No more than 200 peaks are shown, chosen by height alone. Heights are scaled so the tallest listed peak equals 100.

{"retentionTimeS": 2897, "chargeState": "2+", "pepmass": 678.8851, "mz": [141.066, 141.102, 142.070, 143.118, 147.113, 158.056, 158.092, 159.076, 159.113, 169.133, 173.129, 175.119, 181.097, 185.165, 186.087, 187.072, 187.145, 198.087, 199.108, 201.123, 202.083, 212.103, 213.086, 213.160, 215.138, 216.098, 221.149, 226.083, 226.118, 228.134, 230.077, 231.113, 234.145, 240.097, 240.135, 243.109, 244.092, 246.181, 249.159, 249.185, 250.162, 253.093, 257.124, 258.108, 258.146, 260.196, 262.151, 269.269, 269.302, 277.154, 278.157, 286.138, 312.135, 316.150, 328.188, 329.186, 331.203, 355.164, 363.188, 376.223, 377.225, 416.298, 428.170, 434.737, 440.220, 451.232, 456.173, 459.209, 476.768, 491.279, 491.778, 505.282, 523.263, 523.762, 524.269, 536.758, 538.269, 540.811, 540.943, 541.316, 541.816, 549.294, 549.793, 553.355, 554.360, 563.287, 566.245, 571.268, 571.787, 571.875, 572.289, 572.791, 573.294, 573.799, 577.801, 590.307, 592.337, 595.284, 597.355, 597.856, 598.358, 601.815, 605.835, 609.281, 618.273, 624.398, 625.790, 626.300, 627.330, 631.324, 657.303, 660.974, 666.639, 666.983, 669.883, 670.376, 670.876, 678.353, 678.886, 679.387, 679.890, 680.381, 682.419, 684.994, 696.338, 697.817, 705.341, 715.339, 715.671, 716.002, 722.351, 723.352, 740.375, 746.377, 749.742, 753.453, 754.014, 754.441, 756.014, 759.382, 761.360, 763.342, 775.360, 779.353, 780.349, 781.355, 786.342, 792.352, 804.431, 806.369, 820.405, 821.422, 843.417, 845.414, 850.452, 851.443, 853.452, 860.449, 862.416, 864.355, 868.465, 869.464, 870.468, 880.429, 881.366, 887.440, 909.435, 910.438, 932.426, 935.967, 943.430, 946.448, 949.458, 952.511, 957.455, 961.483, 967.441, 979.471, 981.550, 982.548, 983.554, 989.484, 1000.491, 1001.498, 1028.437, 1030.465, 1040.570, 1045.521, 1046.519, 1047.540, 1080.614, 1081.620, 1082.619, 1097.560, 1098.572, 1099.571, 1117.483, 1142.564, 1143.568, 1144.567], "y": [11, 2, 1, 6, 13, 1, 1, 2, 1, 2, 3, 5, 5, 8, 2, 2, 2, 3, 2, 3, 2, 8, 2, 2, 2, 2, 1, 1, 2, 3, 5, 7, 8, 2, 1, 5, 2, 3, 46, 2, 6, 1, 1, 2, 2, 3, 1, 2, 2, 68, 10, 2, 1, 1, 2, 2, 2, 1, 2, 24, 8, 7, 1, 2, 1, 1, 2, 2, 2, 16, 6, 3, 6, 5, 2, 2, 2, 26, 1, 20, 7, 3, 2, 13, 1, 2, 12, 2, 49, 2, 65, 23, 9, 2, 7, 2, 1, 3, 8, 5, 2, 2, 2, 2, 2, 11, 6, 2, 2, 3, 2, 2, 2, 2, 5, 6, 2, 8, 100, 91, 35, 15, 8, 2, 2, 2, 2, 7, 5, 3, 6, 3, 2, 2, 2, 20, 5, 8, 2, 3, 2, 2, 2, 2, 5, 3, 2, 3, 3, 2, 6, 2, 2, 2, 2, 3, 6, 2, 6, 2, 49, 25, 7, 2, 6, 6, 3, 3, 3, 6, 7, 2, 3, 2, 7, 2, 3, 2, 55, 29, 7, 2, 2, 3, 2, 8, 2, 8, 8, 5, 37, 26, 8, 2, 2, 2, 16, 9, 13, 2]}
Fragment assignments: 147.113 -> y1 | 185.165 -> internal LV-CO | 213.160 -> internal LV | 249.159 -> a2 | 250.162 -> a2 iso1 | 260.196 -> y2 | 277.154 -> b2 | 278.157 -> b2 iso1 | 328.188 -> internal VID | 376.223 -> b3 | 377.225 -> b3 iso1 | 416.298 -> y3 | 434.737 -> y7²⁺ | 491.279 -> y8²⁺ | 491.778 -> y8²⁺ iso1 | 540.811 -> y9²⁺ | 541.316 -> y9²⁺ iso1 | 541.816 -> y9²⁺ iso2 | 549.294 -> b9²⁺ | 549.793 -> b9²⁺ iso1 | 553.355 -> y4 | 554.360 -> y4 iso1 | 597.355 -> y10²⁺ | 597.856 -> y10²⁺ iso1 | 598.358 -> y10²⁺ iso2 | 605.835 -> b10²⁺ | 624.398 -> y5 | 669.883 -> prec-H2O²⁺ | 670.376 -> prec-NH3²⁺ | 670.876 -> prec-NH3²⁺ iso1 | 678.886 -> prec²⁺ | 679.387 -> prec²⁺ iso1 | 679.890 -> prec²⁺ iso2 | 850.452 -> y7-H2O | 851.443 -> y7-NH3 | 868.465 -> y7 | 869.464 -> y7 iso1 | 870.468 -> y7 iso2 | 981.550 -> y8 | 982.548 -> y8 iso1 | 983.554 -> y8 iso2 | 1080.614 -> y9 | 1081.620 -> y9 iso1 | 1082.619 -> y9 iso2 | 1097.560 -> b9 | 1098.572 -> b9 iso1 | 1099.571 -> b9 iso2
Call: YLVIDEAHRIK - 0.99
Mods: none
Monoisotopic mass: 1355.7561 Da
Mass error: -0.4 ppm
Cleavages seen: 9 of 10
Order taken from the database: D5-E6

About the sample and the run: Taxonomy: Homo sapiens. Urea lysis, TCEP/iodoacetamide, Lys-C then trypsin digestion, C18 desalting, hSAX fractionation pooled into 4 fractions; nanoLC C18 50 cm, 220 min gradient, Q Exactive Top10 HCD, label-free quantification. Sample details: strain: NB4; material: cells; medium: RPMI-1640; method: label-free nanoLC-MS/MS, Q Exactive, Top10 HCD. Digestion enzyme: trypsin. Which fragmentation method? HCD.